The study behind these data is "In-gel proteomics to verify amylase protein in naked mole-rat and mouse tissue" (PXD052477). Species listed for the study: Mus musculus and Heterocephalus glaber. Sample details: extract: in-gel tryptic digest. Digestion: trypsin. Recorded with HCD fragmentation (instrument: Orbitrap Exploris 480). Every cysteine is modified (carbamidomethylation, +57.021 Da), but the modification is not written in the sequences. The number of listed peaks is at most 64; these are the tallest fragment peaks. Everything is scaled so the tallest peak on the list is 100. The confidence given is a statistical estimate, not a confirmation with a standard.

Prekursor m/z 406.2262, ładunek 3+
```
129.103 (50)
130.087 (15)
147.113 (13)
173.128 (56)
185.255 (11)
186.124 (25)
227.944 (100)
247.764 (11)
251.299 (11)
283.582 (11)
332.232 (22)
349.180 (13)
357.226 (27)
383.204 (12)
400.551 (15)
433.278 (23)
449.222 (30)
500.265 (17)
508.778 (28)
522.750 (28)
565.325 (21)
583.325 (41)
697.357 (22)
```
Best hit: SLRPENSTGKK
Match confidence: firm
Alternative assignments: none
Theoretical neutral mass: 1215.6571 Da | Error: -0.3 ppm | Share of listed intensity explained: 66% | Bond coverage: 8 of 10 | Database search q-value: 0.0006 | Observed mass: 1215.657 Da
Fragment matches:
- y1-H2O, 129.103
- y1-NH3, 130.087
- y1, 147.113
- a2, 173.128
- internal GK, 186.124
- y3, 332.232
- b6++, 349.180
- b3, 357.226
- internal RPE, 383.204
- precursor-NH3+++, 400.551
- y4, 433.278
- y9-NH3++, 500.265
- y9++, 508.778
- y10++, 565.325
- b5, 583.325
- b6, 697.357